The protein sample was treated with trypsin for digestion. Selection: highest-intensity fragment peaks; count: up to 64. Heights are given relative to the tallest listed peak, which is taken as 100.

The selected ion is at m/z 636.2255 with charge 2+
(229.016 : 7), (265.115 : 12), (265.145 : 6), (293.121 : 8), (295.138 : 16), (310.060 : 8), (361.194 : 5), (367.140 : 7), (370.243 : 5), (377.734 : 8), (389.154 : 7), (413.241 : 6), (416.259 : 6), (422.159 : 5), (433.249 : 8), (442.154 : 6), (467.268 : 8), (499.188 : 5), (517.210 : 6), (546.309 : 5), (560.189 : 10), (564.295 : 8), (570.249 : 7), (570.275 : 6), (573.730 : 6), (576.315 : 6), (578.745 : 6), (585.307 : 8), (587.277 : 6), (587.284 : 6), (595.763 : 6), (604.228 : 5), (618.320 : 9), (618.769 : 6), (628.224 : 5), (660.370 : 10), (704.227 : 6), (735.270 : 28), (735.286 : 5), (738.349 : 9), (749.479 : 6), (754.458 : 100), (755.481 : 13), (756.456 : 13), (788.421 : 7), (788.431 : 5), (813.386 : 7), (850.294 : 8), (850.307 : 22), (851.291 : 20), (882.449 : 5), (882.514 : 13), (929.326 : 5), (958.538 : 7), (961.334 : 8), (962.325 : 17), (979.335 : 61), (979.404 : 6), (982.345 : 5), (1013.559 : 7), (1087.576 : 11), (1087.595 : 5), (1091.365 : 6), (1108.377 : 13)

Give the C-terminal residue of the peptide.
Arginine (R)

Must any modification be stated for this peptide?
Yes. Mods: phosphorylation on Y6.

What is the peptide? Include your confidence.
YEEDMY(ph)WR
ID confidence: 99%

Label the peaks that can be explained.
361.194 is y2, 604.228 is y3, 735.270 is y4, 850.294 is y5, 979.335 is y6, 1108.377 is y7, 422.159 is b3, 961.334 is y6-H2O, 962.325 is y6-NH3, 1091.365 is y7-NH3, 265.115 is a2

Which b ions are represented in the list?
b3.